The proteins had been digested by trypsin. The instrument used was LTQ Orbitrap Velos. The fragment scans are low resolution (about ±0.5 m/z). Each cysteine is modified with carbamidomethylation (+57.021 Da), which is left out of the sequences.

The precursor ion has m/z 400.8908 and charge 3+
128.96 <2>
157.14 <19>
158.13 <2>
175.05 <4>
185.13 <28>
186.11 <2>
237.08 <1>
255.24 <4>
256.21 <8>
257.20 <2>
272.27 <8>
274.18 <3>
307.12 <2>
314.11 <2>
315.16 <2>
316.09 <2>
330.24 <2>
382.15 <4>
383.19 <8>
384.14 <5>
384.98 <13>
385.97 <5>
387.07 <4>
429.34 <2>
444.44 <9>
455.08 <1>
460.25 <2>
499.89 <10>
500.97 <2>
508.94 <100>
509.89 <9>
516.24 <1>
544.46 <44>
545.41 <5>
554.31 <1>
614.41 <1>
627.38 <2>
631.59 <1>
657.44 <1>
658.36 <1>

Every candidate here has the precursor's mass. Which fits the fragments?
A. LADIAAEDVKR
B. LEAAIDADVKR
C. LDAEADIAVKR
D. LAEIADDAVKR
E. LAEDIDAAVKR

Candidate E.

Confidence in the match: 98%
Interpreted peaks:
157.14  a2 or y1-H2O
175.05  y1
185.13  b2
314.11  b3
444.44  y8^2+
499.89  y9-H2O^2+
508.94  y9^2+
544.46  y10^2+ or y5